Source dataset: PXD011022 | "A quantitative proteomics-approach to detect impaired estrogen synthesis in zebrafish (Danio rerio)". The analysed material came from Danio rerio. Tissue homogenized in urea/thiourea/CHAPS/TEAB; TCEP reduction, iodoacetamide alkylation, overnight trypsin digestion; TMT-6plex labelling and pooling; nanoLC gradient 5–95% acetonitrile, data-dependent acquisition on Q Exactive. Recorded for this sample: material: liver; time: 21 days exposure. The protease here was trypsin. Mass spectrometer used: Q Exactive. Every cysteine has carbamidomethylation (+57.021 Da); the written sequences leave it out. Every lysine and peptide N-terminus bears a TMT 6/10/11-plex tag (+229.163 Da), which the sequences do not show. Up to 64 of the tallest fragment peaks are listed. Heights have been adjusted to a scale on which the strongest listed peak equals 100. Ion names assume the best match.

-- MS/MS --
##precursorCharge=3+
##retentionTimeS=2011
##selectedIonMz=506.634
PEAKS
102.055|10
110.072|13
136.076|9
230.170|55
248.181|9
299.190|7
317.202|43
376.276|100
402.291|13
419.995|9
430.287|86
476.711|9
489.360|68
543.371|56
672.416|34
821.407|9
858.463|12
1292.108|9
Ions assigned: [(376.276, "y1 +K"), (489.360, "y2 +I"), (317.202, "b1 +S"), (430.287, "b2 +L"), (543.371, "b3 +L"), (672.416, "b4 +E"), (402.291, "a2"), (102.055, "immonium E"), (230.170, "tag ion")]
Best match: SLLENQDIK (confidence 0.99)
Mods: only the fixed ones; Elemental formula: C61[13C]8H118N14[15N]2O21; Calculated monoisotopic mass: 1516.8867 Da; Matched intensity: 84%; Cleavages seen: 6 of 8; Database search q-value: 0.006; Protein match: Keratin 94 (krt94, Q05AL9); Location: 398-406; Organism: Danio rerio; Observed mass: 1516.880 Da